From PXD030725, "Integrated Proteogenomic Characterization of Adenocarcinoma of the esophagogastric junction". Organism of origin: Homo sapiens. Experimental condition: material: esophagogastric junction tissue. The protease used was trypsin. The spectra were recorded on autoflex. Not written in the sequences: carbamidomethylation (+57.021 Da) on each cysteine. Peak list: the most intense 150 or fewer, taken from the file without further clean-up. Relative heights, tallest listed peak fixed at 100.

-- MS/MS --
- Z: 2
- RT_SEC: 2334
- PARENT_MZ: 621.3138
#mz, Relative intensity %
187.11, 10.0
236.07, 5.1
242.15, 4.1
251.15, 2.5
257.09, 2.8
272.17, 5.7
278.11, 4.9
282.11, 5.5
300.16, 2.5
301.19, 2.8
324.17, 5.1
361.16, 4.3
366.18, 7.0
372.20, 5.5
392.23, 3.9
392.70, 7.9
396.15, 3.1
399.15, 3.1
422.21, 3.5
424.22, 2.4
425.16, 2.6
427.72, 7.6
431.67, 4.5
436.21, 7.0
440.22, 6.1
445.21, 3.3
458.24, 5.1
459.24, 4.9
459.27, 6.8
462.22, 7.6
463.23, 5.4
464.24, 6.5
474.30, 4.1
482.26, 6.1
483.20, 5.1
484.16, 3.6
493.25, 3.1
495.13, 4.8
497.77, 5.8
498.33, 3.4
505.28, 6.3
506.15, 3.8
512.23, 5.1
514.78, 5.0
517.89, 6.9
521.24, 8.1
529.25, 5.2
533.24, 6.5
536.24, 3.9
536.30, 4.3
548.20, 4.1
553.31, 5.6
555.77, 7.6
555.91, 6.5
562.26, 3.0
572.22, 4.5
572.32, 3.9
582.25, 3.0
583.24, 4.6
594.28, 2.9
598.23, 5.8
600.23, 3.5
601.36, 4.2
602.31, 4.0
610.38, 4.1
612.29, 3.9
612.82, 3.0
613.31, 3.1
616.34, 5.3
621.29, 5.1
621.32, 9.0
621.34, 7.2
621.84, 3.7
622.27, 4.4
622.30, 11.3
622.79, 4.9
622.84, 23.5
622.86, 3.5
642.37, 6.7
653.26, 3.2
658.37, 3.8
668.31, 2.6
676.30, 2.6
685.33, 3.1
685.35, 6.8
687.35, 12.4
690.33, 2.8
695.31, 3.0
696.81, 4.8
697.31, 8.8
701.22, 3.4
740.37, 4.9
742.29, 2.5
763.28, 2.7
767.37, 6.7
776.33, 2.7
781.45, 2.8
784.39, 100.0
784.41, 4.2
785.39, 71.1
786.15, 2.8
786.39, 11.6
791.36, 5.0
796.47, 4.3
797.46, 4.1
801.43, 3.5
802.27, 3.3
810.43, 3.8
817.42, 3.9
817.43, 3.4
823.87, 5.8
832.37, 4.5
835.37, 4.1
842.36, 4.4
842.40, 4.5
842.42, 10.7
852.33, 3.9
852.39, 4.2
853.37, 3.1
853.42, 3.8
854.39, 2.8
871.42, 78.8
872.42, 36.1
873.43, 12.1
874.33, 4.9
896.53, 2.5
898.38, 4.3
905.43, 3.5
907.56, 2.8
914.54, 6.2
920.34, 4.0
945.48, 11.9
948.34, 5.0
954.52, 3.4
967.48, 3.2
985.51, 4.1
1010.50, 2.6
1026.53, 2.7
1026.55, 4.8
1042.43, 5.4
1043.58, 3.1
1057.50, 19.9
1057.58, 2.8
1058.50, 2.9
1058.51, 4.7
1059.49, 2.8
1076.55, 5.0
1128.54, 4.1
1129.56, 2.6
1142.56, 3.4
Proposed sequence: LAWSPDNSPVR, probability 0.99
Molecular formula: C55H84N16O17 | Monoisotopic mass: 1240.6200 Da | Matched intensity: 41% | Backbone bonds with an ion: 6 of 10 | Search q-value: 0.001 | From protein: Twinfilin-2 (TWF2, Q6IBS0) | Location: 86-96 | Neutral mass: 1240.613 Da | Specificity: one end was not made by the enzyme
Peak annotations: 784.39 y_7, 871.42 y_8, 785.39 y_7 isotope, 872.42 y_8 isotope, 1057.50 y_9, 687.35 y_6, 873.43 y_8 2nd isotope, 786.39 y_7 2nd isotope, 392.70 y_7++, 555.77 y_10-H2O++, 436.21 y_8++, 767.37 y_7-NH3, 440.22 b_4-H2O, 529.25 y_9++, 458.24 b_4, 1128.54 y_10, 572.32 y_5, 853.42 y_8-H2O, 853.37 b_8-H2O, 1058.50 y_9 isotope, 1059.49 y_9 2nd isotope, 854.39 y_8-NH3